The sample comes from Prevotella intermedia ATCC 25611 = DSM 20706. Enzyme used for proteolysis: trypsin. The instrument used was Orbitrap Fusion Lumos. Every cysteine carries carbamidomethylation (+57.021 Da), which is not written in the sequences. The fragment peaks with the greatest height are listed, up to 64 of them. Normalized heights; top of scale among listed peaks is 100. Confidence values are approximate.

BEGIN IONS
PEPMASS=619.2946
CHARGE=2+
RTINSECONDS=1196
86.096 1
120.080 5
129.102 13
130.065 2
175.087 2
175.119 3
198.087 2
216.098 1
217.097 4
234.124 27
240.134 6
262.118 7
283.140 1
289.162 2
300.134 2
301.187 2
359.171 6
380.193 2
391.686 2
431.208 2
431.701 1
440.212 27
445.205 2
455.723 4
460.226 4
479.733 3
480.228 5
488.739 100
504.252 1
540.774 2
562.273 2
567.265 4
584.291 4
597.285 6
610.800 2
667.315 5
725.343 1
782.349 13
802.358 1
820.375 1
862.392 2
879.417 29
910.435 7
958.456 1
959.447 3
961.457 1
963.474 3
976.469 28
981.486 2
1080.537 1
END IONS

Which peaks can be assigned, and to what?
[(488.74, "y9++"), (879.42, "y8"), (976.47, "y9"), (234.12, "a2"), (440.21, "y8++"), (262.12, "b2"), (597.29, "y5"), (359.17, "b3"), (480.23, "y9-NH3++"), (120.08, "F immonium"), (460.23, "y4"), (175.12, "y1"), (959.45, "y9-NH3"), (391.69, "y7++"), (380.19, "int(PPGQ)"), (289.16, "y2"), (862.39, "y8-NH3"), (562.27, "y10++"), (725.34, "y6"), (431.70, "y8-NH3++"), (283.14, "int(PGQ)")]

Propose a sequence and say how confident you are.
#1 NFPPGQHGNNR | very strong, 99%
Probable co-eluting peptide: ASGLKDYNTNR (2+), giving b3 216.10, y4 504.25, y5 667.32, y7 910.44, y9 1080.54